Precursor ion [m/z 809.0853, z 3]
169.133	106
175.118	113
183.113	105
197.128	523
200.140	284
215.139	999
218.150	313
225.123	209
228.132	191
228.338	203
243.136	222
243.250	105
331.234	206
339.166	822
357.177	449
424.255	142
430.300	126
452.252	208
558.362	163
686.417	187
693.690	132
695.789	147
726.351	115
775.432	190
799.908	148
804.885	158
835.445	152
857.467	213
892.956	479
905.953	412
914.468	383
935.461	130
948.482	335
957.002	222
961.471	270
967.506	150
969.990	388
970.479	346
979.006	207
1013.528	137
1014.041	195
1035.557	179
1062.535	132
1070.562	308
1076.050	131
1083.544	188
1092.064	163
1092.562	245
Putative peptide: EINLQDYEGHQK[Carbamyl]QLQQVIAK
Chance of being right: 0.35
Measured neutral mass: 2424.234 Da
Identified fragments: 218.150 y2, 331.234 y3, 430.300 y4, 558.362 y5, 686.417 y6, 775.432 y13^2, 914.468 y15^2, 1092.064 y18^2, 243.136 b2, 357.177 b3, 200.140 y2-H2O, 905.953 y15-NH3^2, 969.990 y16-NH3^2, 1083.544 y18-NH3^2, 225.123 b2-H2O, 339.166 b3-H2O, 452.252 b4-H2O, 804.885 b13-H2O^2, 215.139 a2, 228.132 int. IN, 1092.562 y18^2 M+1

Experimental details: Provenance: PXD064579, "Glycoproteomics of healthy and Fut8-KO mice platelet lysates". The sample was taken from Mus musculus. Proteins were digested with trypsin. Acquisition: HCD on Orbitrap Exploris 480.